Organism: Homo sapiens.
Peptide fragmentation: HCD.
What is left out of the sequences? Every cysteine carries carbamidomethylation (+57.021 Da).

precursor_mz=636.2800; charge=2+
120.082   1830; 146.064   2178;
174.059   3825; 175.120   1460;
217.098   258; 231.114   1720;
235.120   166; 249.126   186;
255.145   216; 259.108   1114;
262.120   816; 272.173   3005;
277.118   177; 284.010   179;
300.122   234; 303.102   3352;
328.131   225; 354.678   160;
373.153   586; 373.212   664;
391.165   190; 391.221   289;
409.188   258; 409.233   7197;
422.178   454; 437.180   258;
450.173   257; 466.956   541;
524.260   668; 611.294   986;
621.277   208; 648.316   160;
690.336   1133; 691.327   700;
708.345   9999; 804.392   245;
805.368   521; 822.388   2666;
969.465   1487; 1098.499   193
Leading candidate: [Acetyl]-MEFNPSDHPR [99%]
Monoisotopic mass: 1270.5401 Da | Cleavages seen: 9 of 9 | Source protein: Cyclin-Y (CCNY, Q8ND76) | Residues: 55-64 | Taxon: Homo sapiens | Observed mass: 1270.545 Da | Stretches of unproven order: none
Ions assigned:
immonium F	120.082
a1	146.064
b1	174.059
y1	175.120
internal-HP	235.120
internal-EF-CO	249.126
y2-NH3	255.145
internal-EF-H2O	259.108
internal-FN	262.120
y2	272.173
internal-EF	277.118
internal-PSD	300.122
b2	303.102
y6(2+)	354.678
internal-EFN-H2O	373.153
internal-EFN	391.165
y3-H2O	391.221
y3	409.233
a3	422.178
internal-PSDH	437.180
b3	450.173
y4	524.260
y5	611.294
y6-H2O	690.336
y6	708.345
y7-NH3	805.368
y7	822.388
y8	969.465
y9	1098.499